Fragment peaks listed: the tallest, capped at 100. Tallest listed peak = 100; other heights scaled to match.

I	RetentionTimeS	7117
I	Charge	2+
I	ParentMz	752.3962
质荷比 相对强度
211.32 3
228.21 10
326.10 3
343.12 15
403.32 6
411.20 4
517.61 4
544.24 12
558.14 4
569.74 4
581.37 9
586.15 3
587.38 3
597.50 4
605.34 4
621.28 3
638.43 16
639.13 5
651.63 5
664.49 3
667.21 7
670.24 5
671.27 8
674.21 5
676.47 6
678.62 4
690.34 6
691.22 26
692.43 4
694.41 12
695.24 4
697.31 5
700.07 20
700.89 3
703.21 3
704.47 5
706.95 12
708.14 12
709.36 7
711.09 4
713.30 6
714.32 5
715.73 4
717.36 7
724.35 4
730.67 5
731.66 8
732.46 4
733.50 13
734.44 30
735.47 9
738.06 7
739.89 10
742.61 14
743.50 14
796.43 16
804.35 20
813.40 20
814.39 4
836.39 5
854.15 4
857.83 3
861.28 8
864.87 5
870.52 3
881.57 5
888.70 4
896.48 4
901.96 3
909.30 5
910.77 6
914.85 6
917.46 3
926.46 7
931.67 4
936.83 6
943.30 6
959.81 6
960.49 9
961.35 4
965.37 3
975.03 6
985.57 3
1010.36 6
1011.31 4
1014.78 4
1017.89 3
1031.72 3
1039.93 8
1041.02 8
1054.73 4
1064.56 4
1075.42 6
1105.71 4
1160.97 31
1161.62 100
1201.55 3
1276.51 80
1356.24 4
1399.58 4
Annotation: 544.24 = y4; 691.22 = y5 +F; 804.35 = y6 +L; 917.46 = y7 +L; 1064.56 = y8 +F; 1161.62 = y9 +P; 581.37 = y9++; 1276.51 = y10 +D; 228.21 = b2 +NL; 343.12 = b3 +D; 587.38 = b5 +PF; 813.40 = b7 +LL; 960.49 = b8 +F; 1075.42 = b9 +D; 411.20 = y3-H2O; 326.10 = b3-NH3; 796.43 = b7-NH3; 743.50 = parent-H2O++; 814.39 = b7 isotope; 961.35 = b8 isotope
Candidate sequences:
#1 NLDPFLLFDEFK(+6.02): confident, 99%
Molecular formula: C67[13C]6H104N14O20
Calculated mass: 1502.7753 Da
Error: +1.7 ppm
Share of listed intensity explained: 42%
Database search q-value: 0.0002
Precursor neutral mass: 1502.778 Da

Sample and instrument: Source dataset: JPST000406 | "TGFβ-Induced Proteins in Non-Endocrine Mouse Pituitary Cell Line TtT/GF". Source species: Mus musculus. Recorded for this sample: strain: TtT/GF; material: cultured cells; silac mix: vehicle (light) and SB431542 TGFβ receptor I inhibitor (heavy); fraction: fraction 2. The digesting enzyme was trypsin. The measurements were made on LTQ Orbitrap. MS2 resolution: low (0.5 m/z tolerance).